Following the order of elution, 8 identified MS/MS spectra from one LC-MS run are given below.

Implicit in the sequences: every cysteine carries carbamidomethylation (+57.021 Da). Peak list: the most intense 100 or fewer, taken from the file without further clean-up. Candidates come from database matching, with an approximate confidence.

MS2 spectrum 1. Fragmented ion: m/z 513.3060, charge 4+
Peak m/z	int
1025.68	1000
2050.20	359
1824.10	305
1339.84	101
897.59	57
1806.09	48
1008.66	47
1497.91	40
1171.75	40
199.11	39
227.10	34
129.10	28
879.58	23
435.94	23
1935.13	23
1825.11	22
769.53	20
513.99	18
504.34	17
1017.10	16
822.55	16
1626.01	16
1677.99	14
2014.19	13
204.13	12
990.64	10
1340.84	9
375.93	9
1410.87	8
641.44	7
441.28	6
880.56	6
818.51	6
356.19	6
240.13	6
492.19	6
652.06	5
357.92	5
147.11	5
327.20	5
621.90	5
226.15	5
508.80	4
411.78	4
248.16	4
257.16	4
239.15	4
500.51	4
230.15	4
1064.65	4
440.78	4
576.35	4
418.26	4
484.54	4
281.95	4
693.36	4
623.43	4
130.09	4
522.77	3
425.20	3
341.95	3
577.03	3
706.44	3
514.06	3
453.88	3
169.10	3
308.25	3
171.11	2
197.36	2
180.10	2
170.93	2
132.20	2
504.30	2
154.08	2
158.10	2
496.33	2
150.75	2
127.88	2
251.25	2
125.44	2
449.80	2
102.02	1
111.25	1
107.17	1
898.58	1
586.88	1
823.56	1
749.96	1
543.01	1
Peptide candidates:
* PEPTKSAPAPKKGSKKAVTK, 90%
Formula: C91H160N26O27; Protein's organism: Homo sapiens
Peak assignments:
147.11	y1
248.16	y2
418.26	y4
818.51	y8
1171.75	y11
621.90	y12^2
1339.84	y13
1410.87	y14
1497.91	y15
1626.01	y16
576.35	y17^3
1824.10	y18
227.10	b2
425.20	b4
356.19	b7^2
129.10	y1-18
130.09	y1-17
230.15	y2-18
1806.09	y18-18
1935.13	y19-18
693.36	b7-18
199.11	a2
508.80	parent-18^4
2050.20	parent
240.13	APA internal
327.20	PTK internal
1340.84	y13 13C
1825.11	y18 13C

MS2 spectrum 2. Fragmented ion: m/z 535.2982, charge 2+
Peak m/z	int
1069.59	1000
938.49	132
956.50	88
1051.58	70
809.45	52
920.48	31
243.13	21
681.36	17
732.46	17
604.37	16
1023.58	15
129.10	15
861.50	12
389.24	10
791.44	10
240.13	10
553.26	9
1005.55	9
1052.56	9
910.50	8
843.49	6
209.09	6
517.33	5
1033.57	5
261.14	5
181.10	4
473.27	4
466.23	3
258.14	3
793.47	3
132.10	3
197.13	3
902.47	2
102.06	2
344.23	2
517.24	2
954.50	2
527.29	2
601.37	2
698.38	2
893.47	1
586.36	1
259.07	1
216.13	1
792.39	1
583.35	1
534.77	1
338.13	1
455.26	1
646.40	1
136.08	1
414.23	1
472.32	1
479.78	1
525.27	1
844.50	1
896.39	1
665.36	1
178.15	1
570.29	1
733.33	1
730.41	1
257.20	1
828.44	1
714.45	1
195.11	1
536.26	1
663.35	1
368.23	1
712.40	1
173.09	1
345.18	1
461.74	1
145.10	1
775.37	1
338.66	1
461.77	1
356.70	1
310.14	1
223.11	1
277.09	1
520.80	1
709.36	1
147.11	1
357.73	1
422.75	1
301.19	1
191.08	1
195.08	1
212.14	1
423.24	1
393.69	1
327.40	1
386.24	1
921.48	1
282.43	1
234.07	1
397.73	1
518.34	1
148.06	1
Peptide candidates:
* [Gln->pyro-Glu]-QPEKSKKEL, 99%
Formula: C47H80N12O16; Protein's organism: Homo sapiens
Peak assignments:
132.10	y1
261.14	y2
389.24	y3
517.33	y4
604.37	y5
732.46	y6
861.50	y7
479.78	y8^2
209.09	b2
338.13	b3
466.23	b4
553.26	b5
681.36	b6
809.45	b7
938.49	b8
243.13	y2-18
586.36	y5-18
714.45	y6-18
357.73	y6-18^2
843.49	y7-18
191.08	b2-18
663.35	b6-18
791.44	b7-18
920.48	b8-18
181.10	a2
310.14	a3
525.27	a5
910.50	a8
1069.59	parent
344.23	KSK internal
345.18	EKS internal
368.23	KKE-18 internal
386.24	KKE internal
472.32	KSKK internal
473.27	EKSK internal
102.06	imm(E)
518.34	y4 13C
844.50	y7-18 13C
921.48	b8-18 13C

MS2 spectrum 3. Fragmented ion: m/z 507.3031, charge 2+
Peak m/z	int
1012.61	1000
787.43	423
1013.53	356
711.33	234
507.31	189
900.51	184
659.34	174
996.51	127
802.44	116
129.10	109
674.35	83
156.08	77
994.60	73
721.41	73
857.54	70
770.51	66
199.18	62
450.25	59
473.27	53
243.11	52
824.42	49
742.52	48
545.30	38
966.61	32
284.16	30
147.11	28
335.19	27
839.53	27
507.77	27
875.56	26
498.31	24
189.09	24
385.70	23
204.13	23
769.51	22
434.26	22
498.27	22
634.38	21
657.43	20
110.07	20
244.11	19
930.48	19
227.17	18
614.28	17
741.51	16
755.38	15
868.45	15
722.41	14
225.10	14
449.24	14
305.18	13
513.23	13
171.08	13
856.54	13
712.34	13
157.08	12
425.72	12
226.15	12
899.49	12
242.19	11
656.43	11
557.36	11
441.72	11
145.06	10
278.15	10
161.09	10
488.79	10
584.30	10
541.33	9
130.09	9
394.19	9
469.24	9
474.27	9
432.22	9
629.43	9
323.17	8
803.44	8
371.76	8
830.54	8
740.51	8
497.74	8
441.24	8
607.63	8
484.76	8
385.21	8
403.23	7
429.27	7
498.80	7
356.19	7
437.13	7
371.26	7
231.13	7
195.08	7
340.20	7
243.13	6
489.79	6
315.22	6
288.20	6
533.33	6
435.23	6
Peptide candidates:
* ILKGEPATGK, 99%
Formula: C45H80N12O14; Protein's organism: Homo sapiens
Peak assignments:
147.11	y1
204.13	y2
305.18	y3
473.27	y5
659.34	y7
787.43	y8
900.51	y9
227.17	b2
541.33	b5
129.10	y1-18
130.09	y1-17
584.30	y6-18
385.21	y8-18^2
385.70	y8-17^2
199.18	a2

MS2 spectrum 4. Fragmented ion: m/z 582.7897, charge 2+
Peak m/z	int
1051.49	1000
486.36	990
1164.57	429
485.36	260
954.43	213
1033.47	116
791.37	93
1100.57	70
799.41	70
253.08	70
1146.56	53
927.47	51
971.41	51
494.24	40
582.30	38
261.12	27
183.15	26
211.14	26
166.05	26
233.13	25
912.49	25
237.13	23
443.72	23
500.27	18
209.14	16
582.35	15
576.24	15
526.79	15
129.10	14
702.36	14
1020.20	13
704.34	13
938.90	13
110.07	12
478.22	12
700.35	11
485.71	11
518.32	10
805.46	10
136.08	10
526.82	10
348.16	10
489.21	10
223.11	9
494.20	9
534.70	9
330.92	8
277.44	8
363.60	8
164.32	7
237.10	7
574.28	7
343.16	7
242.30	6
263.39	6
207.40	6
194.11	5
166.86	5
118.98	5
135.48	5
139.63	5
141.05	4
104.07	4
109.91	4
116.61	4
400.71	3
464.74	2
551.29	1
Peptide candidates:
* IPYSKSHVSM[Oxidation], 99%
Formula: C51H81N13O16S; Protein's organism: Homo sapiens
Peak assignments:
166.05	y1
253.08	y2
489.21	y4
576.24	y5
704.34	y6
791.37	y7
954.43	y8
1051.49	y9
211.14	b2
912.49	b8
500.27	b9^2
1033.47	y9-18
183.15	a2
1164.57	parent
209.14	HV-28 internal
233.13	PY-28 internal
237.13	HV internal
261.12	PY internal
348.16	PYS internal
110.07	imm(H)
136.08	imm(Y)

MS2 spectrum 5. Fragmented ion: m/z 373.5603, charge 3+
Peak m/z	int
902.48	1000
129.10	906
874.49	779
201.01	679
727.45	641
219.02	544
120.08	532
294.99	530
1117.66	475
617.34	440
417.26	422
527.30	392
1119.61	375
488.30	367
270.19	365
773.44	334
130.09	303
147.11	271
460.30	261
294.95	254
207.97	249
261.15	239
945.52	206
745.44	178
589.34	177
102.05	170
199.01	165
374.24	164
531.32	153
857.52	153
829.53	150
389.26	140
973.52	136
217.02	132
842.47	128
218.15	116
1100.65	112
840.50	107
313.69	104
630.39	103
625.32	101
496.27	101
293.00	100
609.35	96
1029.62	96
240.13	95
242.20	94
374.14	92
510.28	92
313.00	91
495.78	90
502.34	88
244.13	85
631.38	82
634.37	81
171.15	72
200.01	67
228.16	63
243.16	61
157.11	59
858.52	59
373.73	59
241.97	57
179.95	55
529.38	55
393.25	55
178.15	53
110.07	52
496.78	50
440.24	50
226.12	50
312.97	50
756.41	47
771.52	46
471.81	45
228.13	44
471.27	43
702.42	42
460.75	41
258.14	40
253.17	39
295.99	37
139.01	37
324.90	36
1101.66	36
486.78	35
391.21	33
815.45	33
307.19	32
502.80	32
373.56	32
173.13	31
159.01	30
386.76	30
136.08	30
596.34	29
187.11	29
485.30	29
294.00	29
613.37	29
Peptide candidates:
* RLFAEKINK, 99%
Formula: C51H87N15O13; Protein's organism: Homo sapiens
Peak assignments:
147.11	y1
261.15	y2
502.34	y4
631.38	y5
702.42	y6
270.19	b2
417.26	b3
488.30	b4
617.34	b5
745.44	b6
486.78	b8^2
129.10	y1-18
130.09	y1-17
244.13	y2-17
485.30	y4-17
243.16	y4-17^2
613.37	y5-18
307.19	y5-18^2
253.17	b2-17
471.27	b4-17
840.50	b7-18
242.20	a2
389.26	a3
460.30	a4
589.34	a5
373.56	parent^3
102.05	imm(E)
120.08	imm(F)

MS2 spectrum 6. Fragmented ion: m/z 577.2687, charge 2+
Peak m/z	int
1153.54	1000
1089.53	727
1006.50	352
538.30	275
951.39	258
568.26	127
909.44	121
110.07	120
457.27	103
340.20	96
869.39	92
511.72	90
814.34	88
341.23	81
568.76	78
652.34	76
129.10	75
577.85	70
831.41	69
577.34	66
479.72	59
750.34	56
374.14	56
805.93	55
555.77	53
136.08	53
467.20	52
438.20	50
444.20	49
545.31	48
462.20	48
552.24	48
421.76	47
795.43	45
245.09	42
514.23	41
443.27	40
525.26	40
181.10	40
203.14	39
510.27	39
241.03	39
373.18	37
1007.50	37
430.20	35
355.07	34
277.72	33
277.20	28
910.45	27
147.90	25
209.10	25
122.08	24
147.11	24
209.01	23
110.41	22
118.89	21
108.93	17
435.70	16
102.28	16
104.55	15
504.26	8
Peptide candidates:
* M[Oxidation]PEQNPTHAL, 99%
Formula: C48H76N14O17S; Protein's organism: Homo sapiens
Peak assignments:
203.14	y2
340.20	y3
538.30	y5
652.34	y6
909.44	y8
1006.50	y9
245.09	b2
374.14	b3
814.34	b7
951.39	b8
511.72	b9^2
181.10	b2-64
438.20	b4-64
552.24	b5-64
750.34	b7-64
467.20	b8-18^2
568.26	parent-18^2
568.76	parent-17^2
110.07	imm(H)
910.45	y8 13C
1007.50	y9 13C

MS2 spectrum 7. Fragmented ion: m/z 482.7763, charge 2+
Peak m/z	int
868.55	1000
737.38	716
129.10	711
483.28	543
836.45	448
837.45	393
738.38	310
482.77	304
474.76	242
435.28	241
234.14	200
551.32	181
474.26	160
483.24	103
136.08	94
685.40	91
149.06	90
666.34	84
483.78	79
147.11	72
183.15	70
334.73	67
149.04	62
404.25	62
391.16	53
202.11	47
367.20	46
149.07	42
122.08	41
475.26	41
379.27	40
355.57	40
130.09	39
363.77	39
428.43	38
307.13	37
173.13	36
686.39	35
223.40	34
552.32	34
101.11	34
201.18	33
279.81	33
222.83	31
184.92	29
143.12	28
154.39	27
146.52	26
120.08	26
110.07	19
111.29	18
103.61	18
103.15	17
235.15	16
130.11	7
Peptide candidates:
* KVADFGLSK, 99%
Formula: C44H73N11O13
Peak assignments:
147.11	y1
234.14	y2
404.25	y4
551.32	y5
666.34	y6
737.38	y7
836.45	y8
129.10	y1-18
130.09	y1-17
101.11	a1
474.26	parent-17^2
482.77	parent^2
391.16	ADFG internal
120.08	imm(F)
130.11	y1-18 13C
235.15	y2 13C
552.32	y5 13C
738.38	y7 13C
837.45	y8 13C

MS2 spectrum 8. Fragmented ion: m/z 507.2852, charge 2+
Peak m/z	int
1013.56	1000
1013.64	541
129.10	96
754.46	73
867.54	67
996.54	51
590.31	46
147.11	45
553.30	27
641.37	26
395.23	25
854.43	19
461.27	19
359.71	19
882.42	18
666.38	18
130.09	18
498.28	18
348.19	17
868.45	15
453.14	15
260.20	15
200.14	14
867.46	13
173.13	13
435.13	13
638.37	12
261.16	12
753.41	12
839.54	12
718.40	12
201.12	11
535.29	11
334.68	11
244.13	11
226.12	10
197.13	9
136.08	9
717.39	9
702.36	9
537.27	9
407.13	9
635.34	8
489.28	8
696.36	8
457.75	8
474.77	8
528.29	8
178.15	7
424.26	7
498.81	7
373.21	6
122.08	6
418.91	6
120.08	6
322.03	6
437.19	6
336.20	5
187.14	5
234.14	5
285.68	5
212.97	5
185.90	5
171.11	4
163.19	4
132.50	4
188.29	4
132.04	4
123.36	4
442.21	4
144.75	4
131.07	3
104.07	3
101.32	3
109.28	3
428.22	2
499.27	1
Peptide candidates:
* [Gln->pyro-Glu]-QLAKELSNK, 90%
Formula: C44H76N12O15; Protein's organism: Homo sapiens
Peak assignments:
147.11	y1
261.16	y2
348.19	y3
461.27	y4
590.31	y5
718.40	y6
359.71	y6^2
395.23	y7^2
424.26	b4
553.30	b5
666.38	b6
753.41	b7
867.46	b8
129.10	y1-18
130.09	y1-17
244.13	y2-17
535.29	b5-18
197.13	a2
498.28	parent-18^2
1013.56	parent

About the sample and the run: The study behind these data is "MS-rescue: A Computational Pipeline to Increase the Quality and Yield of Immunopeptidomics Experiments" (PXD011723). The sample analysed here came from Homo sapiens. Conditions of this sample: strain: Jurkat; material: cells; health: T-cell acute lymphoblastic leukemia; treatment: lysis with sodium deoxycholate; dose: 0.25% (w/v); extract: HLA class I immunoprecipitation (W6/32); fraction: pooled even fractions. The samples were not digested with a protease. Measurements were performed with Orbitrap Fusion Lumos as the instrument.